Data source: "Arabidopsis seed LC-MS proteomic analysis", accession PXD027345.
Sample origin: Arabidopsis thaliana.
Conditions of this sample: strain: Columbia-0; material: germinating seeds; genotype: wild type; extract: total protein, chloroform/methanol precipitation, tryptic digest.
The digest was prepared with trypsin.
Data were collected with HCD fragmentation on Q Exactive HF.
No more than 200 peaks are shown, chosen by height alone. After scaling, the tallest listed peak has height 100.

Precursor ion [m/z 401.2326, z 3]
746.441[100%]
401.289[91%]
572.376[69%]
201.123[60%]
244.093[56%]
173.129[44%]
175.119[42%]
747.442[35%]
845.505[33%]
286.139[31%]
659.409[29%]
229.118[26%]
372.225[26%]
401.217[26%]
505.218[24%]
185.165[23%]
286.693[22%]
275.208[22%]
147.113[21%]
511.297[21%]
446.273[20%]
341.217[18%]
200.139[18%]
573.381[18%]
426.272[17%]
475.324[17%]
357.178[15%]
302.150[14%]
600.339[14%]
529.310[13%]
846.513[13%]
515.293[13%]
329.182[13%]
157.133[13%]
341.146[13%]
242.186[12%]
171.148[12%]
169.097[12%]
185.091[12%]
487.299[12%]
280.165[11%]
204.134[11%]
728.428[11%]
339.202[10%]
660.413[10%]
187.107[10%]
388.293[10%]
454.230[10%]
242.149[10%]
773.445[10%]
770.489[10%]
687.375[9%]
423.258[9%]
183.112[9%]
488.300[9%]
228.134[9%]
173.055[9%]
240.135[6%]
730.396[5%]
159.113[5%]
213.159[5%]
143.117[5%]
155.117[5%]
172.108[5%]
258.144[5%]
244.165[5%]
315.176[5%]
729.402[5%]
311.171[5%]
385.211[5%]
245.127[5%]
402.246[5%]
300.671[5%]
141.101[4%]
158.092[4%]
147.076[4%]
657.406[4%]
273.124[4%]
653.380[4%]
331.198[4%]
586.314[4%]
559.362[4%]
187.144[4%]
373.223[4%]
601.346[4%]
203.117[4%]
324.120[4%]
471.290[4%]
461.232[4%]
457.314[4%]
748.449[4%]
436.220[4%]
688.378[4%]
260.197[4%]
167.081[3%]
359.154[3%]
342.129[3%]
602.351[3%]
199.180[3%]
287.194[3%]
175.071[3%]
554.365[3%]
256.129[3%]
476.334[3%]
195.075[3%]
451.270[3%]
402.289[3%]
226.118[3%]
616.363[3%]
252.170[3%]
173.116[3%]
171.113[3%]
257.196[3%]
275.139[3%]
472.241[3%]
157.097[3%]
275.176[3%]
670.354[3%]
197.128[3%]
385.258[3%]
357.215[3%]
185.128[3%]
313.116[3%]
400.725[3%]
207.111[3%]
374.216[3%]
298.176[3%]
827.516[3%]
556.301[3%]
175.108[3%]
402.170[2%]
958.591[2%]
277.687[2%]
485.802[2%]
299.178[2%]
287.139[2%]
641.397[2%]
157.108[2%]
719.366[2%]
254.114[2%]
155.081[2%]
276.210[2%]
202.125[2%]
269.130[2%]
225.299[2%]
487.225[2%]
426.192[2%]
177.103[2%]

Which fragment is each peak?
147.113 = y1+ | 244.093 = b3+ | 257.196 = y2-H2O+ | 275.208 = y2+ | 276.210 = y2+ isotope | 277.687 = y5-H2O++ | 280.165 = int PSL-H2O | 286.139 = int GDL | 286.693 = y5++ | 287.194 = y5++ isotope | 298.176 = int PSL | 329.182 = a4+ | 357.178 = b4+ | 359.154 = int SSPS | 385.211 = int GDLV | 388.293 = y3+ | 423.258 = y8++ | 426.272 = int PSLK | 457.314 = y4-H2O+ | 471.290 = y9-NH3++ | 475.324 = y4+ | 554.365 = y5-H2O+ | 572.376 = y5+ | 573.381 = y5+ isotope | 601.346 = precursor++ | 641.397 = y6-H2O+ | 659.409 = y6+ | 660.413 = y6+ isotope | 728.428 = y7-H2O+ | 746.441 = y7+ | 747.442 = y7+ isotope | 748.449 = y7+ 2nd isotope | 845.505 = y8+ | 846.513 = y8+ isotope | 958.591 = y9+

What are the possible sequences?
AGDLVSSPSLKK
Confidence in the match: 99%
Competing matches: n/a

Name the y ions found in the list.
y1, y2, y3, y4, y5, y6, y7, y8 and y9.

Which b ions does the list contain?
b3 and b4.

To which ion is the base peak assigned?
Assignment for m/z 746.441: y7+, i.e. the last 7 residues (SSPSLKK), charge 1+.

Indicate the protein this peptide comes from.
Nudix hydrolase 3 (NUDT3, Q8L831), residues 409 to 420; it is shared, with other genes numbering 2.